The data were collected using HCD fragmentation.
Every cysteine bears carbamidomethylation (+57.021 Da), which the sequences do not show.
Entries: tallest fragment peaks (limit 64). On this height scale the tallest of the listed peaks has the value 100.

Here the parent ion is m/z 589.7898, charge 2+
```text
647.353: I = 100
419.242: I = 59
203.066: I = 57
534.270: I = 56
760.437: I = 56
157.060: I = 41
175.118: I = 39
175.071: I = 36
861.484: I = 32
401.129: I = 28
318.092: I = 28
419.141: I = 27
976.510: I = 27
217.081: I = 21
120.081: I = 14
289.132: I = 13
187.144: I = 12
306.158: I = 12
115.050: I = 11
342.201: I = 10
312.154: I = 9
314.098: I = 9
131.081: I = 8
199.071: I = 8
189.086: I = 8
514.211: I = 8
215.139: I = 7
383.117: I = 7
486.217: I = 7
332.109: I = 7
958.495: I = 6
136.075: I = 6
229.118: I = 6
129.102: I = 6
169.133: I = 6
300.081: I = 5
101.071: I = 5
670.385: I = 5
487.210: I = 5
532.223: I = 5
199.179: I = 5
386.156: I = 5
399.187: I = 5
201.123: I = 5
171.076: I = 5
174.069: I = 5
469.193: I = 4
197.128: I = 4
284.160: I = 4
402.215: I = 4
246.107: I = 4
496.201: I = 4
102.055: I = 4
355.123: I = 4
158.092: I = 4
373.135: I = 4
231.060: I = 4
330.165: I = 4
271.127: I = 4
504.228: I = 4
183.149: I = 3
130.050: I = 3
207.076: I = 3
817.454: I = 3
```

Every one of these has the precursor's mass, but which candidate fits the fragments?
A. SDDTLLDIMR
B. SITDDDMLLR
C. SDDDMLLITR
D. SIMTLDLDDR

Candidate A. Matches (b and y ions) = 12 for A, 4 for B, 5 for C and 2 for D.

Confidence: 0.99
Peak annotations:
175.12 y1 +R
306.16 y2 +M
419.24 y3 +I
534.27 y4 +D
647.35 y5 +L
760.44 y6 +L
861.48 y7 +T
976.51 y8 +D
203.07 b2 +SD
318.09 b3 +D
419.14 b4 +T
532.22 b5 +L
158.09 y1-NH3
289.13 y2-NH3
402.22 y3-NH3
958.50 y8-H2O
300.08 b3-H2O
401.13 b4-H2O
514.21 b5-H2O
175.07 a2
504.23 a5
187.14 internal TL-CO
189.09 internal DT-CO
197.13 internal TL-H2O
199.07 internal DT-H2O
201.12 internal LD-CO
215.14 internal TL
217.08 internal DT
229.12 internal LD
231.06 internal DD
312.15 internal DTL-H2O
314.10 internal DDT-H2O
330.17 internal DTL
332.11 internal DDT
342.20 internal LLD